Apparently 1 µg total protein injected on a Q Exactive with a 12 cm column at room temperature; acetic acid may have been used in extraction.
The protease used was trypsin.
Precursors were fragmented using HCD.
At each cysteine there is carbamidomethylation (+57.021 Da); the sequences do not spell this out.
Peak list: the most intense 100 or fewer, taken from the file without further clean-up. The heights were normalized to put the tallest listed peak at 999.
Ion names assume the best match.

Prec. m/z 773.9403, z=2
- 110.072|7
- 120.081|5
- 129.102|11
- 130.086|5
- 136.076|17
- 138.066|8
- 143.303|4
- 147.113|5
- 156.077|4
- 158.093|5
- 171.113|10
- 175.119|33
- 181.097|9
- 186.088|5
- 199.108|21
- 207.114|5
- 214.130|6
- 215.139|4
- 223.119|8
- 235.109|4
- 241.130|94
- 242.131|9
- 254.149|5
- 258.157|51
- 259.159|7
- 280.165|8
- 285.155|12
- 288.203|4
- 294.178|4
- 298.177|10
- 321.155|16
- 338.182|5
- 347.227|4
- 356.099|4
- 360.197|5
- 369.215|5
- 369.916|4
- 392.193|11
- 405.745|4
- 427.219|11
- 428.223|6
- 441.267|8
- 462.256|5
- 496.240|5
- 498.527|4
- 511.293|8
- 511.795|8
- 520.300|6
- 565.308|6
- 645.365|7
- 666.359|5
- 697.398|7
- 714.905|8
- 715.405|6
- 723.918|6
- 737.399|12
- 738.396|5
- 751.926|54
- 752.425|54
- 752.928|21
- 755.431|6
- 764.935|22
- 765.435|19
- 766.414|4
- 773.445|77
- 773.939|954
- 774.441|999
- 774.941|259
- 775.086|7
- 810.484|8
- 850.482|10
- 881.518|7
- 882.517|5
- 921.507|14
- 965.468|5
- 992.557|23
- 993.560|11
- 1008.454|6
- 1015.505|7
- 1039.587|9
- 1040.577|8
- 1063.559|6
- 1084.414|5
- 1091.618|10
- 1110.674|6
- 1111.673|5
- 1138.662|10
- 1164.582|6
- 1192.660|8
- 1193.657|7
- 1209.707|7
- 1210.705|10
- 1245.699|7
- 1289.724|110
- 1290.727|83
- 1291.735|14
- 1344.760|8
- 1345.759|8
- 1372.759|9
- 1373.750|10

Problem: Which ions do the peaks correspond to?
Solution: 136.076 immonium Y, 158.093 y1-NH3, 171.113 internal VA, 175.119 y1, 181.097 internal PT-H2O, 199.108 internal PT, 207.114 internal AY-CO, 235.109 internal AY, 241.130 b2-NH3, 242.131 b2-NH3 M+1, 258.157 b2, 259.159 b2 M+1, 280.165 internal PTV-H2O, 298.177 internal PTV, 321.155 y2-NH3, 338.182 y2, 360.197 y7-H2O 2+, 369.215 internal PTVA, 392.193 y3-NH3, 405.745 b8 2+, 441.267 b9 2+, 511.293 b11-H2O 2+, 511.795 b11-NH3 2+, 520.300 b11 2+, 565.308 y5, 645.365 y13 2+, 666.359 y6, 697.398 b7, 714.905 y14-NH3 2+, 715.405 y14-NH3 2+ M+1, 737.399 y7, 738.396 y7 M+1, 764.935 precursor-H2O 2+, 765.435 precursor-H2O 2+ M+1, 773.939 precursor 2+, 774.441 precursor 2+ M+1, 774.941 precursor 2+ M+2, 810.484 b8, 850.482 y8, 881.518 b9, 882.517 b9 M+1, 921.507 y9, 992.557 y10, 993.560 y10 M+1, 1039.587 b11, 1091.618 y11, 1138.662 b12, 1192.660 y12, 1193.657 y12 M+1, 1209.707 b13, 1289.724 y13, 1290.727 y13 M+1, 1291.735 y13 M+2, 1344.760 a14, 1345.759 a14 M+1, 1372.759 b14, 1373.750 b14 M+1

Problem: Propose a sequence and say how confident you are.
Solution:
#1 TRPTVAALATGVAYR (firm, 99%)

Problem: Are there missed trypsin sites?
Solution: None were missed.

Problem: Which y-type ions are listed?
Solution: y1, y2, y5, y6, y7, y8, y9, y10, y11, y12 and y13.

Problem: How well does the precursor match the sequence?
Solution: The calculated m/z is 773.9386, so the error is +2.1 ppm.

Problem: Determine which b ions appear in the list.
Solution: b2, b7, b8, b9, b11, b12, b13 and b14.